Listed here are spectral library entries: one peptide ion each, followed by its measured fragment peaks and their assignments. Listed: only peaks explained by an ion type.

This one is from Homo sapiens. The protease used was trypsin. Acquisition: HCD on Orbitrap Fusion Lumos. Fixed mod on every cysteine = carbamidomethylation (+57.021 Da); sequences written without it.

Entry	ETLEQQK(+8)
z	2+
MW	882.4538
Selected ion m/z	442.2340
Peak m/z	rel. int. %	assignment
137.116	100	y(1)-H2O
155.127	45	y(1)
203.102	8	a(2)
213.087	17	b(2)-H2O
231.098	5	b(2)
266.159	18	y(2)-NH3
283.186	6	y(2)
393.233	9	y(3)-H2O
394.219	13	y(3)-NH3
433.232	40	p-H2O²⁺
473.229	8	b(4)
522.276	14	y(4)-H2O
523.265	6	y(4)-NH3
540.288	23	y(4)
653.373	17	y(5)
711.337	7	b(6)-H2O
Confidence: 99%

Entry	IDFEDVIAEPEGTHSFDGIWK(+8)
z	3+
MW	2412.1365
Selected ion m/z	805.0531
Peak m/z	rel. int. %	assignment
110.071	4	imm H
120.081	45	imm F
137.116	6	y(1)-H2O
155.127	7	y(1)
157.134	5	internal IA-CO
159.092	15	imm W
173.093	4	internal AE-CO
185.128	12	internal IA
185.165	6	internal VI-CO
187.108	5	internal DV-CO
201.088	6	internal AE
201.124	13	a(2)
213.161	6	internal VI
215.103	7	internal DV
227.103	5	internal EP
229.119	26	b(2)
235.108	10	internal SF
245.078	6	internal ED
249.124	11	internal FE-CO
263.103	10	internal DF
277.119	19	internal FE
284.199	4	internal VIA
328.188	15	internal DVI
341.207	26	y(2)
344.147	10	internal EDV
376.187	12	b(3)
392.147	35	internal DFE
399.226	7	internal DVIA
491.216	10	internal FEDV
505.230	8	b(4)
507.173	23	internal DFED
511.314	18	y(4)
602.249	5	b(5)-H2O
620.256	14	b(5)
626.330	5	y(5)
682.332	11	y(12)-H2O²⁺
691.335	100	y(12)²⁺
701.315	4	b(6)-H2O
719.328	9	b(6)
746.853	20	y(13)-H2O²⁺
747.353	22	y(13)-NH3²⁺
755.853	6	y(13)²⁺
791.376	27	y(14)²⁺
847.918	24	y(15)²⁺
860.438	14	y(7)
897.455	7	y(16)²⁺
954.965	8	y(17)²⁺
955.464	12	y(17)²⁺ iso1
997.500	15	y(8)
1098.541	7	y(9)
1155.565	14	y(10)
1284.610	7	y(11)
1363.649	8	y(12)-H2O
1381.660	79	y(12)
1492.691	4	y(13)-H2O
1510.695	11	y(13)
1581.737	22	y(14)
1694.808	5	y(15)
Confidence: 99%